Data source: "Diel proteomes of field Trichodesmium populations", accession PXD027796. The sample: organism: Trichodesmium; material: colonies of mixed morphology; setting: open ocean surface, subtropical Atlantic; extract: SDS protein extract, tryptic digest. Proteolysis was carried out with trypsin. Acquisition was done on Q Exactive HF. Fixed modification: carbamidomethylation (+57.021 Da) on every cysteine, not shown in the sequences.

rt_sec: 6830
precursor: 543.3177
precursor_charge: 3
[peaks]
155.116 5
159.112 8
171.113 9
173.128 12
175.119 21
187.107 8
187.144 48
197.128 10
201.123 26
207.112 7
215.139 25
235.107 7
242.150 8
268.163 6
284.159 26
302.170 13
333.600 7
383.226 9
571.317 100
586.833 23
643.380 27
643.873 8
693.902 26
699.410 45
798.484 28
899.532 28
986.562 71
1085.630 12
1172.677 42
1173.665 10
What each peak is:
y1	175.119
y5	571.317
y6	699.410
y7	798.484
y8	899.532
y9	986.562
y10	1085.630
y11++	586.833
y12++	643.380
y13++	693.902
b3	242.150
SV-CO internal	159.112
AV internal	171.113
VT-CO internal	173.128
SV internal	187.107
TL-CO internal	187.144
TL-H2O internal	197.128
VT internal	201.123
TL internal	215.139
PLG internal	268.163
TLS-H2O internal	284.159
TLS internal	302.170
Assignment: AAVTLSVSTVKPLGER (prob. 0.99)
Theoretical neutral mass: 1626.9305 Da
Precursor error: +0.5 ppm
Residues the ladder does not order: A1-V3, P12-E15